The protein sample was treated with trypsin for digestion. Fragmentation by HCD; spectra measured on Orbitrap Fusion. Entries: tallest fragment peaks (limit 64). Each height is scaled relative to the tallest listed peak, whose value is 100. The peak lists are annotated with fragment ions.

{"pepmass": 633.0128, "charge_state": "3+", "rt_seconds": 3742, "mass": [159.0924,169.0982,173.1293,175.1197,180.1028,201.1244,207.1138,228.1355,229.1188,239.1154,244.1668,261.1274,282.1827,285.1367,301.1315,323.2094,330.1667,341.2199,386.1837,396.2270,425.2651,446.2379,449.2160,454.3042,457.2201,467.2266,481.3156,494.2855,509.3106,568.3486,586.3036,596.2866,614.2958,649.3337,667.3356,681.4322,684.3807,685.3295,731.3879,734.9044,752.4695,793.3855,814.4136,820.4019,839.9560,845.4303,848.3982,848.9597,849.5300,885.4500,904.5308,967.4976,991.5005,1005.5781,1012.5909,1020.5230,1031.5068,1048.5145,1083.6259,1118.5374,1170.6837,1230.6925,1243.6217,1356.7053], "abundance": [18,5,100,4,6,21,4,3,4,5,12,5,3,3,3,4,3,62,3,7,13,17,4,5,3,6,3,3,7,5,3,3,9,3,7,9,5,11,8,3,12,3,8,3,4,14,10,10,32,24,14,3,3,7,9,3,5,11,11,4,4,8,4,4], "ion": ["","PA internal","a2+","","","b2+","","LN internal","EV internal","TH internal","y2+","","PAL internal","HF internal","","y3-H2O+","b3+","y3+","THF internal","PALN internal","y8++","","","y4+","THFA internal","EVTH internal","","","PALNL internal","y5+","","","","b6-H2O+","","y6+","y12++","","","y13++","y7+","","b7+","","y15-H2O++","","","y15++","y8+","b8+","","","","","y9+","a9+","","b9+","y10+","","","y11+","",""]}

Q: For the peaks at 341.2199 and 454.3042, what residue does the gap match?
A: The spacing of 113.0843 matches leucine or isoleucine (L/I), whose residue mass is 113.0841.

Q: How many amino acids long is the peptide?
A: A total of 17 residues.

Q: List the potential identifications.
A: SIEVTHFAYPALNLPPK (99%)

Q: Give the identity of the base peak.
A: The m/z 173.1293 peak is a2+, meaning the first 2 residues (SI), charge 1+, minus CO.